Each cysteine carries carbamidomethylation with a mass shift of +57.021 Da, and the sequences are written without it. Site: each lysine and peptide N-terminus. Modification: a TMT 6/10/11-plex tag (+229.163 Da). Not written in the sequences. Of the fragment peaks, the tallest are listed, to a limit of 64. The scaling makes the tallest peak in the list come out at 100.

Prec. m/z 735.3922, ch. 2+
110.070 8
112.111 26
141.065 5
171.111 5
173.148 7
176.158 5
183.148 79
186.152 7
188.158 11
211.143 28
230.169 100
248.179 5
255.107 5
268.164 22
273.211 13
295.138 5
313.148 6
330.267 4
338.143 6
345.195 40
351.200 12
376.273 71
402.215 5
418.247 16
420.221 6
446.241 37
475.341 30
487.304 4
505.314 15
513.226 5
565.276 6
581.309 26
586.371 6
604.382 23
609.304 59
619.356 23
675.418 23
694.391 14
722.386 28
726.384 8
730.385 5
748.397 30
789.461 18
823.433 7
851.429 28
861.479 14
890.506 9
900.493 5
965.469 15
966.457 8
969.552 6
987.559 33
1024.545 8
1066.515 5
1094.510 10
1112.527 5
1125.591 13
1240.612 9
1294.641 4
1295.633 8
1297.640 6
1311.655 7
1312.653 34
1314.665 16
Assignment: DTYIENEK
Chance of being right: 65%
Competing matches: DTYLENEK (prob. 30%)
The I/L forms fit the peaks equally well.
Fragment ions, taking the likeliest candidate: {"y1": 376.273, "y2": 505.314, "y3": 619.356, "y4": 748.397, "y5": 861.479, "y6": 1024.545, "y7": 1125.591, "b1": 345.195, "b2": 446.241, "b3": 609.304, "b4": 722.386, "b5": 851.429, "b6": 965.469, "b7": 1094.510, "y2-H2O": 487.304, "y4-H2O": 730.385, "a2": 418.247, "a3": 581.309, "a4": 694.391, "a5": 823.433, "a7": 1066.515, "prec-H2O++": 726.384, "intact tag": 230.169}

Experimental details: The peptides come from proteins digested with trypsin. MS/MS fragmentation: HCD.